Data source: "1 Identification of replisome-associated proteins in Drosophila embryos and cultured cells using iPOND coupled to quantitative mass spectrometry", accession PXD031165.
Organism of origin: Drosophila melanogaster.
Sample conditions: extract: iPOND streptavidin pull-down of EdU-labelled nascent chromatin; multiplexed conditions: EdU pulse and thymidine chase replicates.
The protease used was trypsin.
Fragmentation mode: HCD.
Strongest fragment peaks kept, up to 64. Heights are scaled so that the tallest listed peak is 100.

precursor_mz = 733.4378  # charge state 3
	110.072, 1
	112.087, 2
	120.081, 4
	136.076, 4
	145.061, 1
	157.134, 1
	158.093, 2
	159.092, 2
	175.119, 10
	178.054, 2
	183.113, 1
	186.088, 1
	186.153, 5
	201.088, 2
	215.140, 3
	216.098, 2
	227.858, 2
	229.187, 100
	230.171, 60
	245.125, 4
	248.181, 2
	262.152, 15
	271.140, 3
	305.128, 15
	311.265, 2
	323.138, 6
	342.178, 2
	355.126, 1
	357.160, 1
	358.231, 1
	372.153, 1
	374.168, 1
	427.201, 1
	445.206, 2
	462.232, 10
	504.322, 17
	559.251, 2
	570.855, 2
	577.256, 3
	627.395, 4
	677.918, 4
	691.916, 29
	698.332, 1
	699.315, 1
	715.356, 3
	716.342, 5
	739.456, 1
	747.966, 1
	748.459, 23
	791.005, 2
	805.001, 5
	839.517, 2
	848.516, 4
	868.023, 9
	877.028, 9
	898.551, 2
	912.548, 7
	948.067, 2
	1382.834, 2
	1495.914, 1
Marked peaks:
358.231 b1+
570.855 b8++
627.395 b9++
1382.834 b10+
691.916 b10++
1495.914 b11+
748.459 b11++
805.001 b12++
848.516 b13++
877.028 b14++
912.548 b15++
948.067 b16++
215.140 y2-H2O+
739.456 b11-H2O++
839.517 b13-H2O++
868.023 b14-H2O++
216.098 internal-SGA
271.140 internal-GAAA
112.087 imm(R-NH3)
230.171 whole tag
Potential peptides: {"[+229.1629]-QAVITRELIEIISGAAALT": "very strong, 99%"}
Precursor mass error: +1.4 ppm; Backbone bonds with an ion: 10 of 18; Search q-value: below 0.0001; Source protein: ATP synthase subunit gamma, mitochondrial (ATPsyngamma, O01666); Residues: 279-297; Protein's organism: Drosophila melanogaster; Neutral mass: 2197.292 Da; Order not shown by the fragments: A2-L8, A17-T19